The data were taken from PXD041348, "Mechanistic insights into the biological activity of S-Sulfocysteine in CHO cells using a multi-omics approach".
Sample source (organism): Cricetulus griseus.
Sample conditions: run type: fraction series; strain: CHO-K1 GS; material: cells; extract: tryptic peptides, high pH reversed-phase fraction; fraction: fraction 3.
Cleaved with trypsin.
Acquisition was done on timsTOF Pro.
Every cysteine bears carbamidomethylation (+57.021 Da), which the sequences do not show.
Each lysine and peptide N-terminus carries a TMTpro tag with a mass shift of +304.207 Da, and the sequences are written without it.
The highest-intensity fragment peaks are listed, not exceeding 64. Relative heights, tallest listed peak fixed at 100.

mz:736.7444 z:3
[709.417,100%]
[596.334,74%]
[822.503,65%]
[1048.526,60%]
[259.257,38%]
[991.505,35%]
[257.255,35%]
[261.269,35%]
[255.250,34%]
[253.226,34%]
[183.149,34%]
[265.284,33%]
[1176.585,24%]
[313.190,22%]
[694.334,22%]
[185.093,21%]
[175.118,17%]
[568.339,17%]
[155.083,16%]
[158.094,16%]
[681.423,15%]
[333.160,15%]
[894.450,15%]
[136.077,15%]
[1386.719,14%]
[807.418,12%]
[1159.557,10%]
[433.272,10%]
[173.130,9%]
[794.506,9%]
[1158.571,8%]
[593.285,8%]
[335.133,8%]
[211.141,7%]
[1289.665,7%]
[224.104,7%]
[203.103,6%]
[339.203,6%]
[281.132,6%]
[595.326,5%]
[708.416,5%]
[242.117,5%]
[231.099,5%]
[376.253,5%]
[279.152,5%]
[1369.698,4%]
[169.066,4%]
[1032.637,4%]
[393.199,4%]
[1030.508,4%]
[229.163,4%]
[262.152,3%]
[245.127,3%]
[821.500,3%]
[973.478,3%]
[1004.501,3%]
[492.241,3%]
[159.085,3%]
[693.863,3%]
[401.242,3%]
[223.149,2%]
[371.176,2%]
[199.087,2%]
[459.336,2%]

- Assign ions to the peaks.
  175.118: y_1 +R, 262.152: y_2 +S, 492.241: y_4 +TE, 593.285: y_5 +T, 694.334: y_6 +T, 807.418: y_7 +L, 894.450: y_8 +S, 991.505: y_9 +P, 1048.526: y_10 +G, 1176.585: y_11 +Q, 1289.665: y_12 +L, 1386.719: y_13 +P, 693.863: y_13^2+, 376.253: b_1 +A, 433.272: b_2 +G, 596.334: b_3 +Y, 709.417: b_4 +I, 822.503: b_5 +I, 1032.637: b_7 +PL, 158.094: y_1-NH3, 245.127: y_2-NH3, 1030.508: y_10-H2O, 1158.571: y_11-H2O, 1159.557: y_11-NH3, 1369.698: y_13-NH3, 568.339: a_3, 681.423: a_4, 794.506: a_5, 155.083: internal-GP, 185.093: internal-PS, 203.103: internal-TT, 231.099: internal-TE, 339.203: internal-PLQ, 136.077: imm. Y

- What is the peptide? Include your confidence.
  AGYIIPLQGPSLTTTESR - near certain, 99%

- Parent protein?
  Lysosomal alpha-glucosidase (A0A8C2QK49), residues 819 to 836 (shared; other genes: 1).